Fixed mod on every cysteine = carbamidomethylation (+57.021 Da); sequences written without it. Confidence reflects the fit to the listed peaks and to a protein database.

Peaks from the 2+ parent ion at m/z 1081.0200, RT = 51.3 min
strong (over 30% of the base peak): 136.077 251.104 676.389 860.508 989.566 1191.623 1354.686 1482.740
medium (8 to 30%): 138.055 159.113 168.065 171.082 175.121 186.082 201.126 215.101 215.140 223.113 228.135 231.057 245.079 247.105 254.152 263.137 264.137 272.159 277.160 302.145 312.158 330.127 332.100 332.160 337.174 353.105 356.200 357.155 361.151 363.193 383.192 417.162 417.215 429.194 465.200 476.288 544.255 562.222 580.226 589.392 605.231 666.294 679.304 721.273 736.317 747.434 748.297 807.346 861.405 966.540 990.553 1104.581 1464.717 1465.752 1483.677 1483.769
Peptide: YSVDDVQYSDEIASILTSR [99%]
Modified residues: none | Molecular formula: C93H145N23O36 | Calculated mass: 2160.0223 Da | Mass error: +1.5 ppm | Share of listed intensity explained: 62% | Bond coverage: 14 of 18 | Protein match: Xaa-Pro dipeptidase (PEPD, G1TCW5) | Measured neutral mass: 2160.025 Da
What each peak is: y1 at 175.121, y3 at 363.193, y4 at 476.288, y6 at 676.389, y7 at 747.434, y8 at 860.508, y9 at 989.566, y10 at 1104.581, y11 at 1191.623, y12 at 1354.686, y13 at 1482.740, b2 at 251.104, b4 at 465.200, b5 at 580.226, b6 at 679.304, b7 at 807.346, y13-H2O at 1464.717, b3-H2O at 332.160, b5-H2O at 562.222, internal VD at 215.101, internal LT at 215.140, internal VQ at 228.135, internal DE at 245.079, internal IAS-H2O at 254.152, internal IAS at 272.159, internal VDD at 330.127, internal SVDD at 417.162, Y immonium at 136.077

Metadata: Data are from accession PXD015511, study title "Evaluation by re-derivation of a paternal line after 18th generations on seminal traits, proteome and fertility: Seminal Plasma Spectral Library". The biological material was derived from Oryctolagus cuniculus. The study asks whether 18 generations of selection for daily weight gain in a paternal rabbit line changed semen traits, the seminal plasma and sperm proteome, and fertility, by comparing two groups re-derived from vitrified embryos. These runs form a spectral library: a pool of seminal plasma from both groups, split into gel slices and run in data-dependent mode to support later SWATH quantification. Sample conditions: strain: paternal line R; material: seminal plasma; extract: 1D SDS-PAGE gel slices, in-gel trypsin digest. Proteolytic enzyme: trypsin. Mass spectrometer: TripleTOF 5600.